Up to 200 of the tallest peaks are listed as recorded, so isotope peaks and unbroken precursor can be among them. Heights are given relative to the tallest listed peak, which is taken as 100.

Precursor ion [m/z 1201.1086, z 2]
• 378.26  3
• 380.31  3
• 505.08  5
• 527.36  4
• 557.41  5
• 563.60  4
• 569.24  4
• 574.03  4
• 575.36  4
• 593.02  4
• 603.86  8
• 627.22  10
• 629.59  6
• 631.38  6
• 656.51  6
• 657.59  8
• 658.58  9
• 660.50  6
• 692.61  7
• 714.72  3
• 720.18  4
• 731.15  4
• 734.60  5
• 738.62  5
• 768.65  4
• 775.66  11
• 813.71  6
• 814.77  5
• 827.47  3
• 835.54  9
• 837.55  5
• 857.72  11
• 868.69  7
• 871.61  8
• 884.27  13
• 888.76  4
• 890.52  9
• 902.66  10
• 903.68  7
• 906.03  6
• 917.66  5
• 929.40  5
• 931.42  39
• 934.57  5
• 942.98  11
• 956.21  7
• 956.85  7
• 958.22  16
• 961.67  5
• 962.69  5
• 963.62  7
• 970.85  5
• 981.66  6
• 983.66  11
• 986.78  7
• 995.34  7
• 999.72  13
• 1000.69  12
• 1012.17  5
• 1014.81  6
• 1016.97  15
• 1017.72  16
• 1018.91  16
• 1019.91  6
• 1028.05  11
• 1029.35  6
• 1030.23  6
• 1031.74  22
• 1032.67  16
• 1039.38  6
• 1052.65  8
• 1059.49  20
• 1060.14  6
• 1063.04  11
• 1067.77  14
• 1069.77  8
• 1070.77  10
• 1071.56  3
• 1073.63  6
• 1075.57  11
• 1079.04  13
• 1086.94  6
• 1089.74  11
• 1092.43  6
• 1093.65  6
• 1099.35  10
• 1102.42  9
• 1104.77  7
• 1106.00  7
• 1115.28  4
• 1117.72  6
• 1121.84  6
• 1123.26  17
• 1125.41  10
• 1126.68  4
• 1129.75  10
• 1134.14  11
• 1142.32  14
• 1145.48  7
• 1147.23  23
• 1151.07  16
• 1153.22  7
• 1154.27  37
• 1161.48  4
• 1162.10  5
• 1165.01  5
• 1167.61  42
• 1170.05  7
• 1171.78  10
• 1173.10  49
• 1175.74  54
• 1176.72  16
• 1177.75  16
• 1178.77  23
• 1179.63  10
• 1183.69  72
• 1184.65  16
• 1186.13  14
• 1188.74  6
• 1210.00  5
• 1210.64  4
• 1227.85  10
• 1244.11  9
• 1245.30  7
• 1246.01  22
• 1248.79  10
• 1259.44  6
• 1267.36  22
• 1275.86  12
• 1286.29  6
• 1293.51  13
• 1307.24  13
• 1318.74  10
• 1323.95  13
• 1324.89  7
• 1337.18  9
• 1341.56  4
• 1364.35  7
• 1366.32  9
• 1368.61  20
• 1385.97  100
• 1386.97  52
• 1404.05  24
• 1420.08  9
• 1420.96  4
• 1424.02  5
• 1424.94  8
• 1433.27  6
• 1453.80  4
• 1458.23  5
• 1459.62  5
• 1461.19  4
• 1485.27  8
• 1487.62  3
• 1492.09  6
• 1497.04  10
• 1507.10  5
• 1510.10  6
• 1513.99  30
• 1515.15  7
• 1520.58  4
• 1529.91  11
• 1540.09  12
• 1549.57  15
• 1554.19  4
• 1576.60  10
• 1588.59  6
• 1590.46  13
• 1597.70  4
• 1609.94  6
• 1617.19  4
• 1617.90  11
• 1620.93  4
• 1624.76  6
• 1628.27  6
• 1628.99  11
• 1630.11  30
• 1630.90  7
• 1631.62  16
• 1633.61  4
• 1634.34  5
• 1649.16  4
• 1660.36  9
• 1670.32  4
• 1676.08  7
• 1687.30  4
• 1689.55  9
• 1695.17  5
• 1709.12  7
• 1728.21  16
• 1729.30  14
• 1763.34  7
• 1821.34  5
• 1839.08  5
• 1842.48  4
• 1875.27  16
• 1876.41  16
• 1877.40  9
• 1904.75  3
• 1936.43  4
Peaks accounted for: 563.60 [y5]; 656.51 [b6-H2O]; 657.59 [b6-NH3]; 813.71 [y7]; 871.61 [b8-NH3]; 888.76 [b8]; 999.72 [b9-NH3 or y9-H2O]; 1016.97 [b9]; 1017.72 [y9]; 1175.74 [y11]; 1176.72 [y11 isotope]; 1385.97 [y13]; 1386.97 [y13 isotope]; 1424.02 [b14-H2O]; 1424.94 [b14-NH3]; 1513.99 [y14]; 1515.15 [y14 isotope]; 1628.99 [y15]; 1676.08 [b16]; 1728.21 [y16]; 1729.30 [y16 isotope]; 1839.08 [b17]; 1875.27 [y17]; 1876.41 [y17 isotope]
Potential peptides: {"VSNIIFVDQPIGTGFSYSSDVR": "highly likely, 90%"}
Monoisotopic mass: 2400.1961 Da | Error: +2.7 ppm | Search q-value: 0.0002 | Stretches of unproven order: V1-I5, P10-I11, G12-T13, G14-F15, S18-R22

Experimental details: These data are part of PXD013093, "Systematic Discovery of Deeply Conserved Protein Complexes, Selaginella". The sample was prepared from Selaginella moellendorffii. Experimental condition: run type: fraction series; material: green tissue; extract: native protein extract, size exclusion chromatography; fraction: SEC fraction 03. Digested with trypsin. Source instrument: Orbitrap Fusion Lumos. Fragment tolerance: 0.5 m/z.